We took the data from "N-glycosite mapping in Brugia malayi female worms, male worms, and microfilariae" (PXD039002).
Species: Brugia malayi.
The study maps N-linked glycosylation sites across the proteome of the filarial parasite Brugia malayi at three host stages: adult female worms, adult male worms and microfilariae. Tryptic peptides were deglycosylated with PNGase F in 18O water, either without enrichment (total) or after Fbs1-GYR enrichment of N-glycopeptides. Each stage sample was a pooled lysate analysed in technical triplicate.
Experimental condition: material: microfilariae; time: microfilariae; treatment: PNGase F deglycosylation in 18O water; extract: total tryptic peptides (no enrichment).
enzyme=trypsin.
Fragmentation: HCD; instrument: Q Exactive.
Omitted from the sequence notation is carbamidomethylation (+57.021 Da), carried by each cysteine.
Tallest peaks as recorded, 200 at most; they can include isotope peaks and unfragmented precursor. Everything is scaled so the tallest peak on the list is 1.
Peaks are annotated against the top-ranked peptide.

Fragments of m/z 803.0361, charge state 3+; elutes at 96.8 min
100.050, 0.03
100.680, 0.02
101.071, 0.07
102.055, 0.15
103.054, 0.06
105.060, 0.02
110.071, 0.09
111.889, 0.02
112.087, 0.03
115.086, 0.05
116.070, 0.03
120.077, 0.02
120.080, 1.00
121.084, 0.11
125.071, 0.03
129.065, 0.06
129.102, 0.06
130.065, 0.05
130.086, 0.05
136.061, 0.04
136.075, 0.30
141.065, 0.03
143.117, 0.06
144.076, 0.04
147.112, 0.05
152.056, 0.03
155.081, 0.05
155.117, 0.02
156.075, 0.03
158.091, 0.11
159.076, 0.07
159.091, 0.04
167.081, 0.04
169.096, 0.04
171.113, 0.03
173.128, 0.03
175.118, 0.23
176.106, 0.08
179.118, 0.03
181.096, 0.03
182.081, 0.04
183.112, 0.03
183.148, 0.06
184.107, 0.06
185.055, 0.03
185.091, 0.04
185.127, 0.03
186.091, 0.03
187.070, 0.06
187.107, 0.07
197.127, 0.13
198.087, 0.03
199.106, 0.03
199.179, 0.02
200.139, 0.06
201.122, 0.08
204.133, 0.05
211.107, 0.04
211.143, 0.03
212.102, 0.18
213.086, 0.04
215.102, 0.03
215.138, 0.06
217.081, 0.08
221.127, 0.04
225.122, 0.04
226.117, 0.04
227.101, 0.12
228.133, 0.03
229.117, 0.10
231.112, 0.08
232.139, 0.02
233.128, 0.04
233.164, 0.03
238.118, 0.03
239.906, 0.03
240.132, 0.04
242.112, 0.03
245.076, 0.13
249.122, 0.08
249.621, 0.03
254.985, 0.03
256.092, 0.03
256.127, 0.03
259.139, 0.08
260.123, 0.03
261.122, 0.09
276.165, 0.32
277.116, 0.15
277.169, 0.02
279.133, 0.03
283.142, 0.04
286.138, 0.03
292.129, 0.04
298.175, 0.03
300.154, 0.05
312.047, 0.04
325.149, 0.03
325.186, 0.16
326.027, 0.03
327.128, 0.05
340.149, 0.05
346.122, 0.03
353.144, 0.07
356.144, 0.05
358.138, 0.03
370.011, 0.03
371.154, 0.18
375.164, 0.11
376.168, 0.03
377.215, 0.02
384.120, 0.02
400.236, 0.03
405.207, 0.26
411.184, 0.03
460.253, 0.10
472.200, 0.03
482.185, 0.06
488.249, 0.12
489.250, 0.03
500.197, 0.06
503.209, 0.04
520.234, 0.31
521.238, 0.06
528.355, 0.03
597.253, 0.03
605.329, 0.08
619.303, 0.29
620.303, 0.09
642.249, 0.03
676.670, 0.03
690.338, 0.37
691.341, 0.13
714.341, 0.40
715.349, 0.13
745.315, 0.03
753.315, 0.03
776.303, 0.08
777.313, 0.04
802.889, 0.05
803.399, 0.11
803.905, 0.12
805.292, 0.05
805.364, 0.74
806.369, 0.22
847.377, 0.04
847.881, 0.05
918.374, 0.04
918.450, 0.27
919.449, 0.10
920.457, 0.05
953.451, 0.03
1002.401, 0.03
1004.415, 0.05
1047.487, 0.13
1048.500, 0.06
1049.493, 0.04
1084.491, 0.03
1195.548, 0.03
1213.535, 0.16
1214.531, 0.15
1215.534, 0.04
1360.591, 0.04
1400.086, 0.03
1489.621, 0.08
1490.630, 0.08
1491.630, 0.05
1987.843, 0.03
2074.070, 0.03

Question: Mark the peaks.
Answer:
  175.118 y1
  276.165 y2
  405.207 y3
  520.234 y4
  619.303 y5
  690.338 y6
  805.364 y7
  918.450 y8
  1047.487 y9
  847.377 y15²⁺
  261.122 b2
  375.164 b3
  488.249 b4
  714.341 b6
  1084.491 b10
  1213.535 b11
  1360.591 b12
  158.091 y1-NH3
  259.139 y2-NH3
  503.209 y4-NH3
  358.138 b3-NH3
  233.128 a2
  460.253 a4
  141.065 internal GT-H2O
  143.117 internal AV-CO
  155.081 internal PG
  159.076 internal GT
  171.113 internal AV
  183.148 internal LP-CO
  184.107 internal PN-CO
  187.070 internal DA
  187.107 internal VD-CO
  199.106 internal PE-CO
  200.139 internal NL-CO
  201.122 internal ID-CO
  211.143 internal LP
  212.102 internal PN
  215.102 internal VD
  217.081 internal TD
  227.101 internal PE
  228.133 internal NL
  229.117 internal ID
  238.118 internal PGT-H2O
  245.076 internal DE
  249.122 internal EF-CO
  256.127 internal PGT
  277.116 internal EF
  286.138 internal DAV
  300.154 internal IDA
  325.186 internal PNL
  346.122 internal TDE
  371.154 internal PGTD
  500.197 internal PGTDE
  597.253 internal PEPGTD
  102.055 E immonium
  112.087 R-NH3 immonium
  120.080 F immonium
  136.075 Y immonium
  121.084 F immonium iso1
  277.169 y2 iso1
  376.168 b3 iso1
  489.250 b4 iso1
  521.238 y4 iso1
  620.303 y5 iso1
  691.341 y6 iso1
  715.349 b6 iso1
  806.369 y7 iso1
  847.881 y15²⁺ iso1
  919.449 y8 iso1
  920.457 y8 iso2
  1214.531 b11 iso1
  1215.534 b11 iso2

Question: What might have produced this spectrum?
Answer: {"YPNLPEPGTDEFEIDAVDETR": 0.99}

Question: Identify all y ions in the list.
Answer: y1, y2, y3, y4, y5, y6, y7, y8, y9 and y15.

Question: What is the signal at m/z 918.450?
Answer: m/z 918.450 represents y8, namely the last 8 residues (IDAVDETR), charge 1+.

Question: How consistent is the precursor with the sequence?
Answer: Compared with the calculated m/z (803.0360), the error amounts to +0.1 ppm.

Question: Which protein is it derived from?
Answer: BMA-PLST-1 (Bma-plst-1, A0A0H5S723), residues 416 to 436 (not unique: other genes encoding it, 1).